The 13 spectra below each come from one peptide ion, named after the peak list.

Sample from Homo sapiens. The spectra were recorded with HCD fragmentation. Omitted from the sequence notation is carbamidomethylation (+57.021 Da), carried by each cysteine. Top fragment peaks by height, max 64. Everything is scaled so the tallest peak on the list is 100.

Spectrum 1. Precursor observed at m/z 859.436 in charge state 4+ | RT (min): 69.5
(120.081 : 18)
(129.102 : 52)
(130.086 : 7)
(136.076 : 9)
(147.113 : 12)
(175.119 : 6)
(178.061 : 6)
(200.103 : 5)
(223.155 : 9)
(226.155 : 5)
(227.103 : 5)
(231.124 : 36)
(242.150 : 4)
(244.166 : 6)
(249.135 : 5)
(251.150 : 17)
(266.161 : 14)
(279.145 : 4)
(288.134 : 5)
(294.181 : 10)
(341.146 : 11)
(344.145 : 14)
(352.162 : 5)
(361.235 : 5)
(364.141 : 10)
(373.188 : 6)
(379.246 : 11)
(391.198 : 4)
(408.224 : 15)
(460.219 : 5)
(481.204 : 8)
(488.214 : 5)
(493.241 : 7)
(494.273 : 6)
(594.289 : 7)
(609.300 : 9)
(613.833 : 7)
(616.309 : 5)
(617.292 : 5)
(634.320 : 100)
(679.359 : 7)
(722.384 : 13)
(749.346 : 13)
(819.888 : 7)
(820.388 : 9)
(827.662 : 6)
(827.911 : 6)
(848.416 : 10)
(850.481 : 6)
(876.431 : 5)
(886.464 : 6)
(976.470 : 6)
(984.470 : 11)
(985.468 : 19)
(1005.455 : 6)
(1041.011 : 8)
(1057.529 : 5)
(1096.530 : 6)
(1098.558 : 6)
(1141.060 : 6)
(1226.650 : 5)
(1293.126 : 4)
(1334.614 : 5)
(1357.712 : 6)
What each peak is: Imm-F (120.08); y1-H2O+ (129.10); y1-NH3+ (130.09); y1+ (147.11); internal AQ (200.10); internal HL-CO (223.16); internal PE (227.10); internal QL (242.15); b2-NH3+ (249.14); internal HL (251.15); b2+ (266.16); y2+ (294.18); internal PEN (341.15); internal LDD (344.15); internal HVD (352.16); b3-H2O+ (361.24); b3+ (379.25); y3-NH3+ (391.20); y3+ (408.22); internal HLDD (481.20); internal PENF (488.21); y8++ (493.24); b4+ (494.27); b5+ (609.30); b11++ (613.83); y5-H2O+ (616.31); y5-NH3+ (617.29); y5+ (634.32); b6+ (722.38); y6+ (749.35); y13++ (819.89); y13++ M+1 (820.39); y7+ (848.42); b7+ (850.48); y14++ (876.43); y16++ (984.47); y8+ (985.47); y17++ (1041.01); b19-NH3++ (1096.53); y9+ (1098.56); b11+ (1226.65); y22++ (1293.13)
Assignment: KHLDDLKGTFAQLSELHCDKLHVDPENFK
Probability: 0.99
PTMs: only the fixed ones | Molecular formula: C152H236N42O47S | Theoretical neutral mass: 3433.7089 Da

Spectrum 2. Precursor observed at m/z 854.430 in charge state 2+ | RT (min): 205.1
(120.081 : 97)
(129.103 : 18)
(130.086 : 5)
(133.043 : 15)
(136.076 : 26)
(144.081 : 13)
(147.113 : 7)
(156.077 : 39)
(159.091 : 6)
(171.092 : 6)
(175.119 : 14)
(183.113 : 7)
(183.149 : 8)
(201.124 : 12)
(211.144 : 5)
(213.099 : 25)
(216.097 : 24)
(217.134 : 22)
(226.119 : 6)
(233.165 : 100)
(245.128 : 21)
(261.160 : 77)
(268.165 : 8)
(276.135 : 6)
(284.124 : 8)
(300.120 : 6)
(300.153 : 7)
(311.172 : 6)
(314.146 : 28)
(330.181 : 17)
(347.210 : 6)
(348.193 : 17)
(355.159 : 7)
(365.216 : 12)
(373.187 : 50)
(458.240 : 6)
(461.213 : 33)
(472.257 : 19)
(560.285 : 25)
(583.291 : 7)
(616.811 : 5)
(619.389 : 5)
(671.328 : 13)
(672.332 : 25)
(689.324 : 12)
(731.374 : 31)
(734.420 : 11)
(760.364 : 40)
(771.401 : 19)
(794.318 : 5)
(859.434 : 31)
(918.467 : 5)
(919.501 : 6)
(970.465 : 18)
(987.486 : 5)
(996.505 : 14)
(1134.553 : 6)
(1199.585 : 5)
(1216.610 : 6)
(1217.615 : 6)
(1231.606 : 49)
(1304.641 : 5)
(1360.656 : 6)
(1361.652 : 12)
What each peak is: Imm-F (120.08); y1+ (156.08); internal LS-H2O (183.11); internal LS (201.12); y2+ (213.10); internal SQ (216.10); internal PF-CO (217.13); internal QP (226.12); a2+ (233.17); internal PF (245.13); b2+ (261.16); internal FQ (276.14); internal VAE (300.15); y3+ (314.15); b3-H2O+ (330.18); b3+ (348.19); internal QPF (373.19); b4-H2O+ (458.24); y4+ (461.21); internal PFQV (472.26); y5+ (560.29); y12-H2O++ (671.33); internal PFQVAE (672.33); y6+ (689.32); y7+ (760.36); y14-H2O++ (771.40); y8+ (859.43); y9-NH3+ (970.47); y9+ (987.49); y10+ (1134.55); y11+ (1231.61)
Assignment: FLSQPFQVAEVFTGH with an M+1 precursor
Probability: 0.90
PTMs: none | Molecular formula: C81H115N19O22 | Theoretical neutral mass: 1705.8464 Da

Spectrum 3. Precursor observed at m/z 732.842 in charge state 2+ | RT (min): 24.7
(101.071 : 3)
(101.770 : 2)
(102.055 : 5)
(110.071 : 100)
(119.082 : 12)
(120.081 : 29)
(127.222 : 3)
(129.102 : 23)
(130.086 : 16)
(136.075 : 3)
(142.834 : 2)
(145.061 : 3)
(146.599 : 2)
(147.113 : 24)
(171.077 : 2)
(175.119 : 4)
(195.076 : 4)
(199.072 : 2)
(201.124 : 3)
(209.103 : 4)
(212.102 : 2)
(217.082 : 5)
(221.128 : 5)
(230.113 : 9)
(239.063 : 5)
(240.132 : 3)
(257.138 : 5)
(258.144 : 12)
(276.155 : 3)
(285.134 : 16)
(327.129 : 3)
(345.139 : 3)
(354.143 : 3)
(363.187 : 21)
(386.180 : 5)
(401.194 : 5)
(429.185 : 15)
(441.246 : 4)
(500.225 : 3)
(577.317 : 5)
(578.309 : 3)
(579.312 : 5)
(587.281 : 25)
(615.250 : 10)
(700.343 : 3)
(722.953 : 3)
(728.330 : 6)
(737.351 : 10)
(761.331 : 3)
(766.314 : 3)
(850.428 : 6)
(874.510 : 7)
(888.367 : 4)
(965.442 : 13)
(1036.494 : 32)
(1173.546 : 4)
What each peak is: Imm-E (102.06); Imm-H (110.07); Imm-F (120.08); y1-H2O+ (129.10); y1-NH3+ (130.09); b1+ (145.06); y1+ (147.11); internal SE-H2O (199.07); internal LS (201.12); internal HA (209.10); internal SE (217.08); internal FH-CO (257.14); y2-H2O+ (258.14); y2+ (276.16); internal FH (285.13); y3+ (363.19); a3+ (401.19); b3+ (429.19); b4+ (500.23); y5+ (577.32); y10++ (587.28); b5+ (615.25); a6+ (700.34); b6+ (728.33); y6+ (737.35); y7+ (850.43); b7+ (888.37); y8+ (965.44); y9+ (1036.49); y10+ (1173.55)
Assignment: (carb)-TFHADICTLSEK
Probability: 0.99
PTMs: carbamylation on the N-terminus | Molecular formula: C62H97N17O22S | Theoretical neutral mass: 1463.6715 Da

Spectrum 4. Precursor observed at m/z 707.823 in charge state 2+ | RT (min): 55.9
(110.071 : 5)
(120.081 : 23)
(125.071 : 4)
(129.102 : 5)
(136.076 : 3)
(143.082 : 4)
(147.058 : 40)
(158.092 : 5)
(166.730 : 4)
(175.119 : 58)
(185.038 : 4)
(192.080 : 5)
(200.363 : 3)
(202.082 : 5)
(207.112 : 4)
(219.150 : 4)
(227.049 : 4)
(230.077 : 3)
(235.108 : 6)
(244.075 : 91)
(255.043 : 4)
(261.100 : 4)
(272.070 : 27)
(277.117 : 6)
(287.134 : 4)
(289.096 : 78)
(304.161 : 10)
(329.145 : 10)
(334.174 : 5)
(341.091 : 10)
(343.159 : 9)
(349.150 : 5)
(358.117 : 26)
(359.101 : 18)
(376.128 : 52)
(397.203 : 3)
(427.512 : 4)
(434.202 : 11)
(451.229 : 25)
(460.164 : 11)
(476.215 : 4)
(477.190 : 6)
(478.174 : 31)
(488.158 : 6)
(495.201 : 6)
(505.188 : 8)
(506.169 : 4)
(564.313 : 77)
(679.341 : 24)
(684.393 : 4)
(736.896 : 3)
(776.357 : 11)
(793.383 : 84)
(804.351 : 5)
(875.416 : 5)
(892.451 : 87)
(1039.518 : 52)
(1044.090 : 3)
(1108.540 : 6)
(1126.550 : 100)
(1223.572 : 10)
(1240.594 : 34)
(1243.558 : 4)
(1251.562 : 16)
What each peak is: Imm-F (120.08); a1+ (147.06); y1-NH3+ (158.09); y1+ (175.12); internal NS (202.08); internal SF-CO (207.11); internal ND (230.08); internal SF (235.11); a2+ (261.10); b2-NH3+ (272.07); internal FE (277.12); y2-NH3+ (287.13); b2+ (289.10); y2+ (304.16); internal VND (329.15); internal SFV (334.17); internal NDI (343.16); internal NSF (349.15); b3-H2O+ (358.12); b3-NH3+ (359.10); b3+ (376.13); y3-NH3+ (434.20); y3+ (451.23); internal FVND (476.22); b4-H2O+ (505.19); b4-NH3+ (506.17); y4+ (564.31); y5+ (679.34); y6-NH3+ (776.36); y6+ (793.38); y7-NH3+ (875.42); y7+ (892.45); y8+ (1039.52); y9-H2O+ (1108.54); y9+ (1126.55); y10-NH3+ (1223.57); y10+ (1240.59)
Assignment: (carb)-MNSFVNDIFER
Probability: 0.99
PTMs: carbamylation on the N-terminus | Molecular formula: C61H91N17O20S | Theoretical neutral mass: 1413.6347 Da

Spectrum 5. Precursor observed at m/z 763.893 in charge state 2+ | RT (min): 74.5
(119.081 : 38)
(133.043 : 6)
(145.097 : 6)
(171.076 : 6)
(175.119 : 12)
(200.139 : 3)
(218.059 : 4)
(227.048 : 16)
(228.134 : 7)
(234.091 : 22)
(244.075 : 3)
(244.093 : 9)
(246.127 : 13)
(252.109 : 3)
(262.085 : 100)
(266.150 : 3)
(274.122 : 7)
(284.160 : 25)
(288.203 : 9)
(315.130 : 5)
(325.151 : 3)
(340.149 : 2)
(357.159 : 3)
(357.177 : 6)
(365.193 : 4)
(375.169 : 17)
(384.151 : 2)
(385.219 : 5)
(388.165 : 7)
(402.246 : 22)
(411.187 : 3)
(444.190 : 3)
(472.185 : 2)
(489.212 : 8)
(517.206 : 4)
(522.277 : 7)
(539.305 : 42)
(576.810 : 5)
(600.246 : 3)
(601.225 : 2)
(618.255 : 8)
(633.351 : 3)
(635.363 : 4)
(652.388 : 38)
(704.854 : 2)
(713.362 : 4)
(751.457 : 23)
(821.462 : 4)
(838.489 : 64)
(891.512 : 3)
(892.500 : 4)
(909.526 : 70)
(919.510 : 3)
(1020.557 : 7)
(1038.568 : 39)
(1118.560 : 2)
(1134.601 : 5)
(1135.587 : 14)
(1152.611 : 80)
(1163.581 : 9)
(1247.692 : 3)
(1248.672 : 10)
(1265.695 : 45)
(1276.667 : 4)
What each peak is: Imm-C(cam) (133.04); y1+ (175.12); internal LN-CO (200.14); internal LN (228.13); a2+ (234.09); b2-H2O+ (244.08); internal NE (244.09); internal CL-CO (246.13); internal HN (252.11); b2+ (262.09); internal CL (274.12); y2+ (288.20); internal NEA (315.13); b3-H2O+ (357.16); internal LNE (357.18); internal LHN (365.19); b3+ (375.17); y3-NH3+ (385.22); internal CLN (388.17); y3+ (402.25); b4-NH3+ (472.19); b4+ (489.21); internal CLNE (517.21); y4-NH3+ (522.28); y4+ (539.31); y10++ (576.81); b5-H2O+ (600.25); b5-NH3+ (601.23); b5+ (618.26); y11++ (633.35); y5-NH3+ (635.36); y5+ (652.39); y12-NH3++ (704.85); y12++ (713.36); y6+ (751.46); y7-NH3+ (821.46); y7+ (838.49); y8-H2O+ (891.51); y8-NH3+ (892.50); y8+ (909.53); y9-H2O+ (1020.56); y9+ (1038.57); y10-H2O+ (1134.60); y10-NH3+ (1135.59); y10+ (1152.61); y11-H2O+ (1247.69); y11-NH3+ (1248.67); y11+ (1265.70)
Assignment: TCLNEASVLHNLR
Probability: 0.99
PTMs: only the fixed ones | Molecular formula: C63H107N21O21S | Theoretical neutral mass: 1525.7671 Da

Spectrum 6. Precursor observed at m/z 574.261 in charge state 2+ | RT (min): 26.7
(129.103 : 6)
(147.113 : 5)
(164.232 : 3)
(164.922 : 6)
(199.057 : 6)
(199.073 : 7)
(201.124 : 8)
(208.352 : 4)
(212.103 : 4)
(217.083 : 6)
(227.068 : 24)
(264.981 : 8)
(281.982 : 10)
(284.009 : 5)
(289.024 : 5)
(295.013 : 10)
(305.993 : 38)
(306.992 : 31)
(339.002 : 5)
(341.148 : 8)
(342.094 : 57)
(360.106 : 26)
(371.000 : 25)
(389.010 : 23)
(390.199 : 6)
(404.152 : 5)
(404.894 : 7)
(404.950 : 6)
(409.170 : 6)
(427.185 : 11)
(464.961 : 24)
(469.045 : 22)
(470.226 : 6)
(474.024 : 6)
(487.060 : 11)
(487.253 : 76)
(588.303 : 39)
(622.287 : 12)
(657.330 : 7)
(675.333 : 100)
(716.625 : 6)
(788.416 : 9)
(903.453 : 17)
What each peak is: y1-H2O+ (129.10); y1+ (147.11); internal LS (201.12); internal PN (212.10); a2+ (217.08); b2-H2O+ (227.07); internal PNE (341.15); b3-H2O+ (342.09); b3+ (360.11); y3+ (390.20); y4-NH3+ (470.23); y4+ (487.25); y5+ (588.30); y6-H2O+ (657.33); y6+ (675.33); y7+ (788.42); y8+ (903.45)
Assignment: EDDLSTPNEK
Probability: 0.99
PTMs: none | Molecular formula: C46H74N12O22 | Theoretical neutral mass: 1146.5041 Da

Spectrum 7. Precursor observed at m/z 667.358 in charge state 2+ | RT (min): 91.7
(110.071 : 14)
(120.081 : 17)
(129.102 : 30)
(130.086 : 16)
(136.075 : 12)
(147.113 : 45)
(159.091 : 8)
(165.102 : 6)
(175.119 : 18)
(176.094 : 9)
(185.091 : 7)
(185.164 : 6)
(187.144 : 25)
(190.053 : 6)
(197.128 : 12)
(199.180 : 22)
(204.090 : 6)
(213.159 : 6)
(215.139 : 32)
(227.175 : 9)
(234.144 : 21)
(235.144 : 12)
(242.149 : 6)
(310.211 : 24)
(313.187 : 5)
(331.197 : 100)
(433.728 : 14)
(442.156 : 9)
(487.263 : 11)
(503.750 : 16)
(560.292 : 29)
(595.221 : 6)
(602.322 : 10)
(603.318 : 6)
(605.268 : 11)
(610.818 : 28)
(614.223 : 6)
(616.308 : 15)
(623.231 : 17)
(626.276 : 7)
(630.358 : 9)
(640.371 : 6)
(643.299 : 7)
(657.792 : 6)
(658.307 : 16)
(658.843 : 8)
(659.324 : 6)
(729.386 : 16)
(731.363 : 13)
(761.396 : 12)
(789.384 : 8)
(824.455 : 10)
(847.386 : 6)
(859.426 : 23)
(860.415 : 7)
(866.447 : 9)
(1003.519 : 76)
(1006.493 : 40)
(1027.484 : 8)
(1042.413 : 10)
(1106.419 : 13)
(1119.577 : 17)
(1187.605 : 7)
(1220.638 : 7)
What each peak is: Imm-F (120.08); y1-H2O+ (129.10); y1-NH3+ (130.09); y1+ (147.11); internal PS (185.09); a2+ (187.14); b2-H2O+ (197.13); b2+ (215.14); y2+ (234.14); b3-H2O+ (310.21); y3-H2O+ (313.19); y3+ (331.20); y8++ (503.75); y9++ (560.29); y5+ (602.32); y10++ (610.82); prec-NH3++ (658.84); y6+ (731.36); y7+ (859.43); b8+ (1003.52); y8+ (1006.49); y9+ (1119.58); b10+ (1187.61)
Assignment: ITIFQERDPSK
Probability: 0.99
PTMs: none | Molecular formula: C59H96N16O19 | Theoretical neutral mass: 1332.7038 Da

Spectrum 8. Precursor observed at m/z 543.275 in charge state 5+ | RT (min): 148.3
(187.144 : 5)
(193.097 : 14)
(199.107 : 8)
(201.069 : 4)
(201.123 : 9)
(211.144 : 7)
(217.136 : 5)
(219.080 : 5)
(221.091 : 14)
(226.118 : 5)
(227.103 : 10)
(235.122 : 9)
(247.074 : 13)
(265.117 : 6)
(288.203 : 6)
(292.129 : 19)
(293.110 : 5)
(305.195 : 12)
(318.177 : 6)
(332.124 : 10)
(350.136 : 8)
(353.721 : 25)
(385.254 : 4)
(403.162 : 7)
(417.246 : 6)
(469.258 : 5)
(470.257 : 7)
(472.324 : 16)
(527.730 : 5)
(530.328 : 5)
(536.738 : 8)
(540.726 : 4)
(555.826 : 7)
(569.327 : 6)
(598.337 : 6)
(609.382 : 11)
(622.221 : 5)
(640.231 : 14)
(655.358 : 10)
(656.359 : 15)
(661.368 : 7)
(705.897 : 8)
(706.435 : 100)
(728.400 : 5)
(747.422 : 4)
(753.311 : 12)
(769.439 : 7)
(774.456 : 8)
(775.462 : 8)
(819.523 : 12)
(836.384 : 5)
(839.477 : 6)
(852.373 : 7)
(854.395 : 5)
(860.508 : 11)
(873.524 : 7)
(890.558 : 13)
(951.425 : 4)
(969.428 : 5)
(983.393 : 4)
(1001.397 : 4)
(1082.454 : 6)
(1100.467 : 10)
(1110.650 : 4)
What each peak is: internal GY-CO (193.10); internal VT (201.12); internal PI (211.14); a2+ (219.08); internal GY (221.09); b2+ (247.07); y2+ (288.20); internal GYA (292.13); y5++ (305.20); internal YEG-H2O (332.12); internal YEG (350.14); y6++ (353.72); y4+ (472.32); y10++ (555.83); y5+ (609.38); y6+ (706.44); y7+ (819.52); y8-NH3+ (873.52); y8+ (890.56); b10-H2O+ (983.39); b10+ (1001.40); b11-H2O+ (1082.45); b11+ (1100.47); y10+ (1110.65)
Assignment: MDSGDGVTHTVPIYEGYALPHAILR
Probability: 0.90
PTMs: none | Molecular formula: C121H186N32O37S | Theoretical neutral mass: 2711.3377 Da

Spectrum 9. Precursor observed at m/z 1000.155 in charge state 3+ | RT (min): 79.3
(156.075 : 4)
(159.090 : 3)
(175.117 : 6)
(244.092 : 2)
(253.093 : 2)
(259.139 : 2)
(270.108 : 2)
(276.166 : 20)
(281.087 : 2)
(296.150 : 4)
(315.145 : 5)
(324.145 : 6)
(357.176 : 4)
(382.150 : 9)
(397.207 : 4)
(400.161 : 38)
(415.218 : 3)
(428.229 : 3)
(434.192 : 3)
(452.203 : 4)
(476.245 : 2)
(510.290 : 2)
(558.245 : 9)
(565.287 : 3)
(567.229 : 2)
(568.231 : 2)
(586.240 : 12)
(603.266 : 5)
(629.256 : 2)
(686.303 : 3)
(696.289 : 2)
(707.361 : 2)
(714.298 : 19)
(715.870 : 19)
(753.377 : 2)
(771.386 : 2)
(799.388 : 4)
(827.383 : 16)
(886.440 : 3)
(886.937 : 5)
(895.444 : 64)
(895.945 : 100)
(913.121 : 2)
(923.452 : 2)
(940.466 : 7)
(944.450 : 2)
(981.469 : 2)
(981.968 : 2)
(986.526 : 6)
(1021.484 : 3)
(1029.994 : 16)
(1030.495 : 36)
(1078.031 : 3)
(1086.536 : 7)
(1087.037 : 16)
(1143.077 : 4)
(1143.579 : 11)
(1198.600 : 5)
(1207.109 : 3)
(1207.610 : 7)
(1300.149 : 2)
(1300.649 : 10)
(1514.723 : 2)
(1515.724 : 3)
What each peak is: Imm-W (159.09); y1+ (175.12); internal DH (253.09); y2-NH3+ (259.14); internal PGD (270.11); y2+ (276.17); internal HW-CO (296.15); internal WQ (315.15); internal HW (324.15); b3-H2O+ (382.15); b3+ (400.16); internal WQI (428.23); internal HWQ (452.20); y4+ (476.25); a4+ (558.25); internal HWQI (565.29); internal DHWQ (567.23); b4-H2O+ (568.23); b4+ (586.24); internal PGDPFD (629.26); a5+ (686.30); b5-H2O+ (696.29); y13-NH3++ (707.36); b5+ (714.30); y13++ (715.87); a6+ (799.39); b6+ (827.38); y16-H2O++ (886.44); y16-NH3++ (886.94); y16++ (895.44); y16++ M+1 (895.95); b7+ (940.47); y17-NH3++ (944.45); y18++ (981.47); y18++ M+1 (981.97); y9+ (986.53); y19-NH3++ (1021.48); y19++ (1029.99); y19++ M+1 (1030.50); y20-NH3++ (1078.03); y20++ (1086.54); y20++ M+1 (1087.04); y21++ (1143.08); y22-NH3++ (1198.60); y22++ (1207.11); y22++ M+1 (1207.61); y23++ (1300.15)
Assignment: FDHWQILPGDPFDNSSRPSQVVAETR
Probability: 0.90
PTMs: none | Molecular formula: C133H196N38O42 | Theoretical neutral mass: 2997.4369 Da

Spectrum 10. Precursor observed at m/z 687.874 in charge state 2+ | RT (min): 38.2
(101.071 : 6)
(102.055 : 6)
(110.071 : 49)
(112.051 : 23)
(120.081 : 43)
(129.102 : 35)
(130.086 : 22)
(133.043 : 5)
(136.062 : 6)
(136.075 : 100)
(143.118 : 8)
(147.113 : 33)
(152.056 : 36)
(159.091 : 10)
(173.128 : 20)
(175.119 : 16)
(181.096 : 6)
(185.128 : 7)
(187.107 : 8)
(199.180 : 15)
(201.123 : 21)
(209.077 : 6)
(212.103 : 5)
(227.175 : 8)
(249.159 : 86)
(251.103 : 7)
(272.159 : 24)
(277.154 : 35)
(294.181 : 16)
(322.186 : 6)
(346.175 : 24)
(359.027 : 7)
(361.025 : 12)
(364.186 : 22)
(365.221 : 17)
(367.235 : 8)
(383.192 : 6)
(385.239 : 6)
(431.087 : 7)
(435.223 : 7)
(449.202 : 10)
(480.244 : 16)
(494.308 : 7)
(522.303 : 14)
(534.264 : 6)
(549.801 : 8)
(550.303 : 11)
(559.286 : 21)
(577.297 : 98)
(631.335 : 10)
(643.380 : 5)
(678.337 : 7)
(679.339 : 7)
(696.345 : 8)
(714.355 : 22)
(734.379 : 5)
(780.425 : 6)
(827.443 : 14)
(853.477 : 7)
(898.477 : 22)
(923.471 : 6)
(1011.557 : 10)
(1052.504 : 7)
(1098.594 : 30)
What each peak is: Imm-H (110.07); Imm-F (120.08); y1-H2O+ (129.10); y1-NH3+ (130.09); Imm-Y (136.08); y1+ (147.11); internal SL-CO (173.13); internal LA (185.13); internal SL (201.12); a2+ (249.16); internal YS (251.10); internal SLA (272.16); b2+ (277.15); y2+ (294.18); internal ALH (322.19); b3-H2O+ (346.18); b3+ (364.19); y3+ (365.22); internal YSLA (435.22); y4+ (480.24); y10++ (549.80); y10++ M+1 (550.30); y5+ (577.30); y11++ (631.34); b6-H2O+ (643.38); y6+ (714.36); y7+ (827.44); y8+ (898.48); y9+ (1011.56); y10+ (1098.59)
Assignment: LYSLALHPN(deam)AFK
Probability: 0.99
PTMs: deamidation on N9 | Molecular formula: C66H99N15O17 | Theoretical neutral mass: 1373.7343 Da

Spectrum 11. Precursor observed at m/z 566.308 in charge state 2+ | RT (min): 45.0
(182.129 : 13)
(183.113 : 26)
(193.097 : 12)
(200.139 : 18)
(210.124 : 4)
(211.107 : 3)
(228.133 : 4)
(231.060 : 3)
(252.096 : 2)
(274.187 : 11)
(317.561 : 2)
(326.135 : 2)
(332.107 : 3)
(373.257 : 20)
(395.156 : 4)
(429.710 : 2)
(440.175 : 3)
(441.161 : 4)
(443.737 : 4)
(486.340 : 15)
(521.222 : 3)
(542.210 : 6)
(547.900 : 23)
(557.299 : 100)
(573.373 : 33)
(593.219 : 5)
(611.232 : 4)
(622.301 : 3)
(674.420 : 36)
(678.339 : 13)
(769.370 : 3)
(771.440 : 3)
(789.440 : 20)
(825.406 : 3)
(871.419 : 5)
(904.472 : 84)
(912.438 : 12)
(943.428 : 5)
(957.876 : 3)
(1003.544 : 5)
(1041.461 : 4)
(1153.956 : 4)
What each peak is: a2+ (200.14); b2-H2O+ (210.12); b2-NH3+ (211.11); b2+ (228.13); internal DD (231.06); y2+ (274.19); b3-NH3+ (326.14); internal DDT (332.11); y3+ (373.26); b4-H2O+ (440.18); b4-NH3+ (441.16); y8-H2O++ (443.74); y4+ (486.34); b5-NH3+ (542.21); prec-H2O++ (557.30); y5+ (573.37); y6+ (674.42); y7-H2O+ (771.44); y7+ (789.44); y8+ (904.47); y9+ (1003.54)
Assignment: QVDDTSIVVR
Probability: 0.99
PTMs: none | Molecular formula: C47H82N14O18 | Theoretical neutral mass: 1130.5932 Da

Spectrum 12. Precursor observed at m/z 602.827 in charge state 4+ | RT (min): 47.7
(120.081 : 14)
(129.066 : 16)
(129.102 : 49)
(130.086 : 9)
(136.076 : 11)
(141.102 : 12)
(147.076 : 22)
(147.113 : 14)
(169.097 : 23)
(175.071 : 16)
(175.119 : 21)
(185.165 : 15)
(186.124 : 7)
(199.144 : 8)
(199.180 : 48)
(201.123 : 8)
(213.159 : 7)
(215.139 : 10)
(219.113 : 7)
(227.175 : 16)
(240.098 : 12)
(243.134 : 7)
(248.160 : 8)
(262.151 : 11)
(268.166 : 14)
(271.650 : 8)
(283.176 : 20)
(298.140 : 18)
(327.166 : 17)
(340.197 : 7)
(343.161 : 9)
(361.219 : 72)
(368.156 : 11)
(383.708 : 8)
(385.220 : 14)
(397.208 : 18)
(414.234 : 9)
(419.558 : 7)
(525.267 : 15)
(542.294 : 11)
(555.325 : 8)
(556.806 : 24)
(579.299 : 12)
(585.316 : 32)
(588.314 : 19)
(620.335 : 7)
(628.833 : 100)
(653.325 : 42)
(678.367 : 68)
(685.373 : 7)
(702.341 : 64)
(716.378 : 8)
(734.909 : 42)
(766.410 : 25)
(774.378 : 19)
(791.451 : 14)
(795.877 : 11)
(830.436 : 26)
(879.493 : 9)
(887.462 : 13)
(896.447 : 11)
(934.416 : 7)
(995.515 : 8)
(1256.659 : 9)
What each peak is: internal PA-CO (141.10); a2+ (147.08); internal PA (169.10); b2+ (175.07); internal LV-CO (185.17); internal GK (186.12); internal LL-CO (199.18); internal LV (213.16); internal LL (227.18); internal PAV (268.17); internal PGK (283.18); internal GPGK (340.20); b4+ (343.16); y3+ (361.22); internal PAVE (397.21); y12+++ (419.56); internal PAVEQ (525.27); y10++ (556.81); y11++ (585.32); y12++ (628.83); internal PAVEQQ (653.33); y13++ (678.37); y6+ (702.34); y14++ (734.91); y15++ (791.45); y7+ (830.44); y12+ (1256.66)
Assignment: SSPAVEQQLLVSGPGKKPEDSRV
Probability: 0.99
PTMs: none | Molecular formula: C103H174N30O36 | Theoretical neutral mass: 2407.2707 Da

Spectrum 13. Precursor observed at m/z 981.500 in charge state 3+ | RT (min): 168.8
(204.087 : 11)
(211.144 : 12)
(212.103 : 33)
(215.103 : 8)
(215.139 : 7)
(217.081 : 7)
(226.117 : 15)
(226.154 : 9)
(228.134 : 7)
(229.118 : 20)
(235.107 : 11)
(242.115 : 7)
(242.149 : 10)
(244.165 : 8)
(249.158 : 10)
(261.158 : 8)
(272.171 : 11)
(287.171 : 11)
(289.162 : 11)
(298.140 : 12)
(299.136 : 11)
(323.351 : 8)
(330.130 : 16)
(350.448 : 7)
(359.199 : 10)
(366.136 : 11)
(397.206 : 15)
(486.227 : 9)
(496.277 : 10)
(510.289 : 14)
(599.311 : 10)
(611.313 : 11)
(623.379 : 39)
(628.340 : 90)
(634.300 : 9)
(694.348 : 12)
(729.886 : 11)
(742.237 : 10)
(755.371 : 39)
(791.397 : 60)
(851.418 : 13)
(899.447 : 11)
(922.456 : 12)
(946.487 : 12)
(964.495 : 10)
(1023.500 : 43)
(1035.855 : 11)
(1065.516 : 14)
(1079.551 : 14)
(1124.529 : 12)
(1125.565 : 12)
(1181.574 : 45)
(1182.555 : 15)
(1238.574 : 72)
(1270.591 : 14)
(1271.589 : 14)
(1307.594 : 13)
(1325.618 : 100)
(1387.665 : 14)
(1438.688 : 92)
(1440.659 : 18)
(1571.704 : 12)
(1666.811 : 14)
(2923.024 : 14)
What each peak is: b2+ (215.10); internal DI (229.12); internal YA (235.11); internal GIA (242.15); b3+ (330.13); b5+ (599.31); y6-NH3+ (611.31); y6+ (628.34); b12-NH3++ (694.35); y7+ (791.40); y8+ (922.46); y9+ (1023.50); y10+ (1124.53); y11+ (1181.57); y12+ (1238.57); y13-H2O+ (1307.59); y13+ (1325.62); b12-NH3+ (1387.67); y14+ (1438.69)
Assignment: DVDIRKDLYANTVLSGGTTMYPGIADR with an M+1 precursor
Probability: 0.85
Next best: none of these 0.15
PTMs: none | Molecular formula: C127H205N35O43S | Theoretical neutral mass: 2940.4651 Da